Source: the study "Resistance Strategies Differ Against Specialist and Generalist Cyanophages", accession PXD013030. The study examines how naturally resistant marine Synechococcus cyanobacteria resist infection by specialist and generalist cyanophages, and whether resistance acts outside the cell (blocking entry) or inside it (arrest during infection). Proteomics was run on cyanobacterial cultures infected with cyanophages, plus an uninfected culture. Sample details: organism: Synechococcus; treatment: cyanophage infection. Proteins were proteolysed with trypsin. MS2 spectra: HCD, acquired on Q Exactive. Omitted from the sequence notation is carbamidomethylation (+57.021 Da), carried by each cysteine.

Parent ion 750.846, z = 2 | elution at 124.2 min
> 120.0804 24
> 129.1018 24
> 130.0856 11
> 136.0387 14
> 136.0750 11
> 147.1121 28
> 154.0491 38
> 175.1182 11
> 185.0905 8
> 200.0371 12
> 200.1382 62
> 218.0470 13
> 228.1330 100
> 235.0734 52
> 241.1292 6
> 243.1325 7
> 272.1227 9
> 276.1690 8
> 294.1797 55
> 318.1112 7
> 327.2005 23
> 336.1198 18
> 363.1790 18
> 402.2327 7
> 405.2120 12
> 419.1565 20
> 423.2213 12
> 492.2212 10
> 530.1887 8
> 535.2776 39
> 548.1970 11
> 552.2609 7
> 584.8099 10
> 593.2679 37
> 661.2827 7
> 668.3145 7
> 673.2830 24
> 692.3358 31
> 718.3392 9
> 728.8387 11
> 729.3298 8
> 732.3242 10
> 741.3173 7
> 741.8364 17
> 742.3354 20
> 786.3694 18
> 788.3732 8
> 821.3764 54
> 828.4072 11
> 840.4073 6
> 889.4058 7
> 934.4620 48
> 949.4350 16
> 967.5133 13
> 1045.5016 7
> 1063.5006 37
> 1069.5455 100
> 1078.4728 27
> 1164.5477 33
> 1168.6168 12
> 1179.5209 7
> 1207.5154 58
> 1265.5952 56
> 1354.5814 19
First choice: TREGNDLYEEFK
Reliability: good, 90%
PTMs: none; Formula: C65H97N17O24; Explained intensity: 29%; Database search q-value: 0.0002
Peak assignments:
> 120.0804 24 [F immonium]
> 129.1018 24 [y1-H2O+]
> 130.0856 11 [y1-NH3+]
> 136.0387 14 [?]
> 136.0750 11 [Y immonium]
> 147.1121 28 [y1+]
> 154.0491 38 [?]
> 175.1182 11 [?]
> 185.0905 8 [?]
> 200.0371 12 [?]
> 200.1382 62 [?]
> 218.0470 13 [?]
> 228.1330 100 [?]
> 235.0734 52 [?]
> 241.1292 6 [b2-NH3+]
> 243.1325 7 [?]
> 272.1227 9 [?]
> 276.1690 8 [y2-H2O+]
> 294.1797 55 [y2+]
> 318.1112 7 [?]
> 327.2005 23 [?]
> 336.1198 18 [?]
> 363.1790 18 [?]
> 402.2327 7 [?]
> 405.2120 12 [y3-H2O+]
> 419.1565 20 [?]
> 423.2213 12 [y3+]
> 492.2212 10 [?]
> 530.1887 8 [?]
> 535.2776 39 [?]
> 548.1970 11 [?]
> 552.2609 7 [y4+]
> 584.8099 10 [?]
> 593.2679 37 [?]
> 661.2827 7 [?]
> 668.3145 7 [?]
> 673.2830 24 [b6+]
> 692.3358 31 [?]
> 718.3392 9 [?]
> 728.8387 11 [?]
> 729.3298 8 [?]
> 732.3242 10 [?]
> 741.3173 7 [?]
> 741.8364 17 [p-H2O++]
> 742.3354 20 [p-NH3++]
> 786.3694 18 [b7+]
> 788.3732 8 [?]
> 821.3764 54 [?]
> 828.4072 11 [y6+]
> 840.4073 6 [?]
> 889.4058 7 [?]
> 934.4620 48 [?]
> 949.4350 16 [b8+]
> 967.5133 13 [?]
> 1045.5016 7 [?]
> 1063.5006 37 [?]
> 1069.5455 100 [?]
> 1078.4728 27 [b9+]
> 1164.5477 33 [?]
> 1168.6168 12 [?]
> 1179.5209 7 [a10+]
> 1207.5154 58 [b10+]
> 1265.5952 56 [?]
> 1354.5814 19 [b11+]
Probable co-eluting peptide: SM[+15.9949]TTELEVTEGMR, 2+, precursor 750.34. Ions: y1+ 175.1182, b2+ 235.0734, b3+ 336.1198, y3+ 363.1790, y4+ 492.2212, y5+ 593.2679, y6+ 692.3358, y7+ 821.3764, y8+ 934.4620, y9+ 1063.5006, y10+ 1164.5477, y11+ 1265.5952